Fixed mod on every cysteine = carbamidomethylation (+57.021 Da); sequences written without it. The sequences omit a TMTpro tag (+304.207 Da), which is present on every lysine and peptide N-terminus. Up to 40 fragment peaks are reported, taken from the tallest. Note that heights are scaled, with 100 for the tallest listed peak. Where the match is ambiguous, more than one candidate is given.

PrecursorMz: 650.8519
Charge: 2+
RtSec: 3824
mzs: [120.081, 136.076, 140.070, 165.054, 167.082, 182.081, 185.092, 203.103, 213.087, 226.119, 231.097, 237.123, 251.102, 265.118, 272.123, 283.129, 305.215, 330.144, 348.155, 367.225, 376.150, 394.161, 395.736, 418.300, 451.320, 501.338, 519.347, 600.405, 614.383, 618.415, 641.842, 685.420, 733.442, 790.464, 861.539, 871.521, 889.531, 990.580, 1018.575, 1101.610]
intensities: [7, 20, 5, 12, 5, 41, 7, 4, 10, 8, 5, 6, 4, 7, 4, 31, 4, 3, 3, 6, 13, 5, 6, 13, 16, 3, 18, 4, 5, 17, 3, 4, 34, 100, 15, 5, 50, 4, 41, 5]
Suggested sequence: LTVDGVETY (99%)
Elemental formula: C52[13C]7H94N10[15N]2O20 | Calculated monoisotopic mass: 1299.6883 Da | Share of listed intensity explained: 80% | Bonds covered: 8 of 8 | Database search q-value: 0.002 | Protein: Phosphatidylinositol 5-phosphate 4-kinase type-2 beta (Pip4k2b, Q80XI4) | Protein's organism: Mus musculus | Cleavage: one end was not made by the enzyme
Peak identities:
136.076,Imm-Y
182.081,y1
203.103,ET-28 internal
213.087,ET-18 internal
231.097,ET internal
265.118,y2-18
272.123,VDG internal
283.129,y2
305.215,intact tag
394.161,y3-18
418.300,b1
501.338,b2-18
519.347,b2
600.405,b3-18
618.415,b3
641.842,parent-18(2+)
733.442,b4
790.464,b5
861.539,a6
871.521,b6-18
889.531,b6
990.580,a7
1018.575,b7
1101.610,b8-18

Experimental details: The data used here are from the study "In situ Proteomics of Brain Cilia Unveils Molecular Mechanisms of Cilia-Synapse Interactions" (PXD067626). Sampled organism(s): Mus musculus. Conditions of this sample: extract: streptavidin-enriched biotinylated proteins; fraction: fraction 3. Enzymatic digestion was performed using trypsin. Fragmentation type: HCD.